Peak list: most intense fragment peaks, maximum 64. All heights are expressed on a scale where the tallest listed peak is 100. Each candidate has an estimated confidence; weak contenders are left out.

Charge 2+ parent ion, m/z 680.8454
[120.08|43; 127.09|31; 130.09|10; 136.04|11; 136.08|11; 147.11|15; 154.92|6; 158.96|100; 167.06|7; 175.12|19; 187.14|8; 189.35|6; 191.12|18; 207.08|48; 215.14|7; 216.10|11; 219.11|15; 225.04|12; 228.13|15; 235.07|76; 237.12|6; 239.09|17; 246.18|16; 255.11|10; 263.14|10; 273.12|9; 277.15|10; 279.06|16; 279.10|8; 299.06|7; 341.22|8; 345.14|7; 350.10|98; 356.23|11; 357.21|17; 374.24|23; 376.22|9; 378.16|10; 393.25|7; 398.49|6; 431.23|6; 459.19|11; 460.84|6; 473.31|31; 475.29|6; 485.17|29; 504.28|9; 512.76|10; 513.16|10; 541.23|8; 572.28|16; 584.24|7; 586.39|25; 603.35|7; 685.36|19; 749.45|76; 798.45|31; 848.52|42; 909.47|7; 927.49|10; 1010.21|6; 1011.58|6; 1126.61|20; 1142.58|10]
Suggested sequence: AM[Dioxidation]DYVYIVQVK
Assignment confidence: probable
Not ruled out: -
Modifications: dioxidation on M2; Precursor mass error: +1.3 ppm; Intensity explained: 56%; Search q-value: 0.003; Source protein: Putative Surface associated S-layer protein (NCAV_0187, A0A2K5AP30); Order taken from the database: A1-M2
Annotation:
[120.08|43 ?; 127.09|31 ?; 130.09|10 y1-NH3; 136.04|11 ?; 136.08|11 imm. Y; 147.11|15 y1; 154.92|6 ?; 158.96|100 ?; 167.06|7 ?; 175.12|19 ?; 187.14|8 ?; 189.35|6 ?; 191.12|18 ?; 207.08|48 a2; 215.14|7 ?; 216.10|11 ?; 219.11|15 ?; 225.04|12 ?; 228.13|15 int VQ; 235.07|76 b2; 237.12|6 ?; 239.09|17 ?; 246.18|16 y2; 255.11|10 ?; 263.14|10 int YV; 273.12|9 ?; 277.15|10 int YI; 279.06|16 int M[Dioxidation]D; 279.10|8 int DY; 299.06|7 ?; 341.22|8 int IVQ; 345.14|7 ?; 350.10|98 b3; 356.23|11 y3-H2O; 357.21|17 y3-NH3; 374.24|23 y3; 376.22|9 int VYI; 378.16|10 int DYV; 393.25|7 ?; 398.49|6 ?; 431.23|6 ?; 459.19|11 ?; 460.84|6 ?; 473.31|31 y4; 475.29|6 int VYIV; 485.17|29 a4; 504.28|9 int YIVQ; 512.76|10 ?; 513.16|10 b4; 541.23|8 int DYVY; 572.28|16 ?; 584.24|7 ?; 586.39|25 y5; 603.35|7 ?; 685.36|19 ?; 749.45|76 y6; 798.45|31 ?; 848.52|42 y7; 909.47|7 ?; 927.49|10 ?; 1010.21|6 ?; 1011.58|6 ?; 1126.61|20 y9; 1142.58|10 ?]

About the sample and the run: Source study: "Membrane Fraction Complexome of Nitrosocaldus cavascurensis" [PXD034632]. Biological source: Candidatus Nitrosocaldus cavascurensis. Experimental condition: material: cell membrane fraction; medium: freshwater medium with 1 mM ammonium chloride and 1 mM pyruvate; setting: bioreactor batch culture at 68 °C, pH 7.0; extract: n-dodecyl-beta-D-maltoside solubilized membrane proteins, blue-native PAGE gel bands. Peptides were generated by digestion with trypsin. Instrument | Q Exactive HF. Processing: isotope clusters collapsed and converted to charge 1; other peaks left as measured.